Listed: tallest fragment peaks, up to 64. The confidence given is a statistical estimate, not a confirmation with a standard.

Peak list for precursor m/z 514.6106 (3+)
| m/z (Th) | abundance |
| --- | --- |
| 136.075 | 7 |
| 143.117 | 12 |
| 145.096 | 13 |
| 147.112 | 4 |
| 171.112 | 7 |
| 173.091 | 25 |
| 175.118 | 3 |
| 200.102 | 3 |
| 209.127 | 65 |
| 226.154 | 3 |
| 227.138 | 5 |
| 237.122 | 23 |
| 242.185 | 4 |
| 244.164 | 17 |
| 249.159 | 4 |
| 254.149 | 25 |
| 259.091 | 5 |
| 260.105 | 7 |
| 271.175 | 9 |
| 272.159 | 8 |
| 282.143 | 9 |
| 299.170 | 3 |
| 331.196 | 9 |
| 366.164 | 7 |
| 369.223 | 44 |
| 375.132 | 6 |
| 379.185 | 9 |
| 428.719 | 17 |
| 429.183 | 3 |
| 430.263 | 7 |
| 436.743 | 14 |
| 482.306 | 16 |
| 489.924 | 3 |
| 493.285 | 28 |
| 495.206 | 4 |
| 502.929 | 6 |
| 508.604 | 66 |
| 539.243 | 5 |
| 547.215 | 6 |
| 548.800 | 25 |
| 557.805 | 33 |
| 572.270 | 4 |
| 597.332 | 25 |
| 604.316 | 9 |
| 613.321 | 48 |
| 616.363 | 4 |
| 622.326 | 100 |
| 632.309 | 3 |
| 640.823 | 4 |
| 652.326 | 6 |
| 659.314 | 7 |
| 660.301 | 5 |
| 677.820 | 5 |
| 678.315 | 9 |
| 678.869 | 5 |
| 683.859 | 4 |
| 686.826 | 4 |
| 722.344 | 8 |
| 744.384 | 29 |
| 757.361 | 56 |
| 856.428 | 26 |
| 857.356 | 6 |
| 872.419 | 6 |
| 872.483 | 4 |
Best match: (cam)-QIEELKGQEVSPK [high]
PTMs: carbamidomethylation on the N-terminus; Chemical formula: C66H112N18O24; Bonds covered: 10 of 12; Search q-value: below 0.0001; Residues the ladder does not order: G7-E9
Explained peaks: y1 +K (147.112), y2 +P (244.164), y3 +S (331.196), y4 +V (430.263), y7 +GQE (744.384), y8 +K (872.483), y8++ (436.743), y9++ +L (493.285), y10++ +E (557.805), y11++ +E (622.326), y12++ +I (678.869), b2 +(cam)-QI (299.170), y2-H2O (226.154), y2-NH3 (227.138), y10-H2O++ (548.800), y11-H2O++ (613.321), b2-NH3 (282.143), b4-H2O (539.243), b5-H2O (652.326), b11-H2O++ (640.823), a2 (271.175), precursor-H2O+++ (508.604), int LK (242.185), int EE (259.091)

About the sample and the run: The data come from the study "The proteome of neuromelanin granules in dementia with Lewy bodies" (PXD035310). The biological source of the sample is Homo sapiens. The sample was digested using trypsin. Acquisition details: instrument Orbitrap Fusion Lumos, fragmentation HCD.